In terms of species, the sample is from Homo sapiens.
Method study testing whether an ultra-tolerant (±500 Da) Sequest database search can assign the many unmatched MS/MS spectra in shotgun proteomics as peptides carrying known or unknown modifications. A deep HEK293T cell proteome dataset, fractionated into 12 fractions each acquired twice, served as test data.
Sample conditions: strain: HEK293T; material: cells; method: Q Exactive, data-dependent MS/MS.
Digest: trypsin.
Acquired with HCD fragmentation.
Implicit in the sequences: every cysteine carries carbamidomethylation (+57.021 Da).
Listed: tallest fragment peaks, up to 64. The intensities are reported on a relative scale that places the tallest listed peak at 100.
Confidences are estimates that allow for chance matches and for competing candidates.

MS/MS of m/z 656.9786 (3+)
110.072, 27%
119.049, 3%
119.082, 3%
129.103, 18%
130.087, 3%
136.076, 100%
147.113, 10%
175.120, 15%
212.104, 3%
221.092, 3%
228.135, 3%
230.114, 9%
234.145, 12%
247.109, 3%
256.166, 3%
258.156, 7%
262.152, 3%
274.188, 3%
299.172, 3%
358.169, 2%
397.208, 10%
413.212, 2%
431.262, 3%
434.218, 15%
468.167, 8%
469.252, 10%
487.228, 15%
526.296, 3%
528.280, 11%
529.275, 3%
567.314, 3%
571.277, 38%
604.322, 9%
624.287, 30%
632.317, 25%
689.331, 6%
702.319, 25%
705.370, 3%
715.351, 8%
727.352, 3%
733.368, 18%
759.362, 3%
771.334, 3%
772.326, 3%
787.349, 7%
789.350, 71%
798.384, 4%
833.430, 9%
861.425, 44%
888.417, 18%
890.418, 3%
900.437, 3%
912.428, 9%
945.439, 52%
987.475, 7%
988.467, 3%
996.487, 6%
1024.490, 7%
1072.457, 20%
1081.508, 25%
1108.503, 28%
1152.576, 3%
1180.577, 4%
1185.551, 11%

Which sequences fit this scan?
TRGPGYTQYGVSMHCVR
Assignment confidence: very high, 99%

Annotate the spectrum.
{"imm. H": 110.072, "imm. Y": 136.076, "y1": 175.120, "int. GPG": 212.104, "int. GY": 221.092, "int. TQ": 230.114, "b2": 258.156, "y2": 274.188, "y3": 434.218, "b5": 469.252, "y4": 571.277, "a6": 604.322, "b6": 632.317, "y5": 702.319, "a7": 705.370, "b7-H2O": 715.351, "b7": 733.368, "y6-H2O": 771.334, "y6-NH3": 772.326, "y6": 789.350, "a8": 833.430, "b8": 861.425, "y7": 888.417, "y8": 945.439, "a9": 996.487, "b9": 1024.490, "b10": 1081.508, "y9": 1108.503, "a11": 1152.576, "b11": 1180.577}

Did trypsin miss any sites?
Yes: after R2 (1 in all).

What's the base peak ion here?
m/z 136.076: imm. Y, the immonium ion of tyrosine.

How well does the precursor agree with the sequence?
Calculated m/z: 656.9771; error: +2.3 ppm.